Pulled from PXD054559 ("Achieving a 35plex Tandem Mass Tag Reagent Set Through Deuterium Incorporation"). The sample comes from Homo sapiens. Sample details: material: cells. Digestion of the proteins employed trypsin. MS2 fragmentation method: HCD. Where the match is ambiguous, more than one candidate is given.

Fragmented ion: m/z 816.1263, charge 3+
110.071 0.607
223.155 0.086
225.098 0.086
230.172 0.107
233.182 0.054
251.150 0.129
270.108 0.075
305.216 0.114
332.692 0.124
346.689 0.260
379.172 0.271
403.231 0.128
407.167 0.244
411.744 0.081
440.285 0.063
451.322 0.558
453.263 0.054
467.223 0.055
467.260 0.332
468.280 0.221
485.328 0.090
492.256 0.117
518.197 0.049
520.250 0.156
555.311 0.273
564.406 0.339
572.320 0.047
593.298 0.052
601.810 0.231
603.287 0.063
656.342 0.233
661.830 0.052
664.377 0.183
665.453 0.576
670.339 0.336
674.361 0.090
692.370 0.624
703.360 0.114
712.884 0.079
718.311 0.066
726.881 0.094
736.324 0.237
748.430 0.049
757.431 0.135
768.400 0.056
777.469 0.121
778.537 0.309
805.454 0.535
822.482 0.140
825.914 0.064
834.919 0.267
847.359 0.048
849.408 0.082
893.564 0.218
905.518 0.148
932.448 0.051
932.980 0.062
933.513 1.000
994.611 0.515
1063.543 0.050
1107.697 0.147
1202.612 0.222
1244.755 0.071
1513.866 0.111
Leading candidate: (+304.21)-YSHLQPGDHLTDITLK(+304.21) (confidence 99%)
Chemical formula: C98[13C]14H178N24[15N]4O32 | Monoisotopic mass: 2445.3513 Da | Precursor mass error: +2.4 ppm | Taxon: Homo sapiens | Order taken from the database: P6-D8
Annotation:
110.071 immonium H
223.155 int HL-CO
225.098 int SH
251.150 int HL
270.108 int PGD
305.216 cleaved tag
346.689 b3++
403.231 b4++
407.167 int PGDH
440.285 a1+
451.322 y1+
467.223 int DHLT
467.260 b5++
468.280 b1+
520.250 int PGDHL
555.311 b2+
564.406 y2+
593.298 b8-NH3++
601.810 b8++
661.830 b9-NH3++
664.377 a3+
665.453 y3+
670.339 b9++
674.361 b3-H2O+
692.370 b3+
726.881 b10++
748.430 y11-H2O++
757.431 y11++
768.400 b11-H2O++
778.537 y4+
805.454 b4+
825.914 b12-H2O++
834.919 b12++
893.564 y5+
905.518 a5+
932.980 b14-H2O++
933.513 b5+
994.611 y6+
1107.697 y7+
1202.612 b8+
1244.755 y8+
1513.866 y11+